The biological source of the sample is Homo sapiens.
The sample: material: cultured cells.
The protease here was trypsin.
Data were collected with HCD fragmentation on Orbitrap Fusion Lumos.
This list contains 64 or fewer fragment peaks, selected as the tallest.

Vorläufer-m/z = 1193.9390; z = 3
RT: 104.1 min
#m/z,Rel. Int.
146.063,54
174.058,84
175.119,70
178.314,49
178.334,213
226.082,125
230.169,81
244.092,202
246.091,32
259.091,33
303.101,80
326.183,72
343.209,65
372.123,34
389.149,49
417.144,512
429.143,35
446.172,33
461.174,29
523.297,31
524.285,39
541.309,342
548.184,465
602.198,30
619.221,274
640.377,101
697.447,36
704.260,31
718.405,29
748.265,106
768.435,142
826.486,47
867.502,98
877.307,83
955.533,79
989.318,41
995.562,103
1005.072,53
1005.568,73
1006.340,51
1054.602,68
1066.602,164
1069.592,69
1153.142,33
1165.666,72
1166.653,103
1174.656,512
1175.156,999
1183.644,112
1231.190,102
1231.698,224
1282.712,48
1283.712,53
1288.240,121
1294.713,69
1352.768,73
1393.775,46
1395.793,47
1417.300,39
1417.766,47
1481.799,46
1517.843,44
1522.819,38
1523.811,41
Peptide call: [+42.0106]-MENMAEEELLPLEK[+229.1629]EEVEVAQVQVPTPAR
Probability: 0.99
Theoretical neutral mass: 3578.8051 Da | Precursor mass error: -2.8 ppm | Cleavages seen: 24 of 28 | Protein: tRNA (guanine(27)-N(2))-dimethyltransferase (TRMT1L, Q7Z2T5) | Residues: 1-29
Explained peaks: 1175.16 y19^2+ iso1 | 417.14 b3 | 1174.66 y19^2+ | 548.18 b4 | 541.31 y5 | 619.22 b5 | 1231.70 y20^2+ iso1 | 244.09 internal EN | 1066.60 y10 | 768.44 y7 | 226.08 internal EN-H2O | 748.27 b6 | 995.56 y9 | 1231.19 y20^2+ | 640.38 y6 | 867.50 y8 | 174.06 b1 | 877.31 b7 | 230.17 cleaved tag | 303.10 b2 | 955.53 internal PLEK[+229.1629]EE | 1005.57 y16^2+ iso1 | 1165.67 y11 | 326.18 y3-NH3 | 175.12 y1 | 1069.59 y17^2+ | 1294.71 y12 | 343.21 y3 | 146.06 a1 | 1005.07 y16^2+ | 1006.34 b8 | 389.15 a3 | 826.49 internal PLEK[+229.1629]E | 1393.78 y13 | 989.32 b8-NH3 | 1523.81 y14 iso1 | 524.29 y5-NH3 | 1522.82 y14 | 697.45 internal PLEK[+229.1629] | 259.09 internal EE | 446.17 internal ENMA | 246.09 internal NM | 523.30 y5-H2O | 602.20 b5-NH3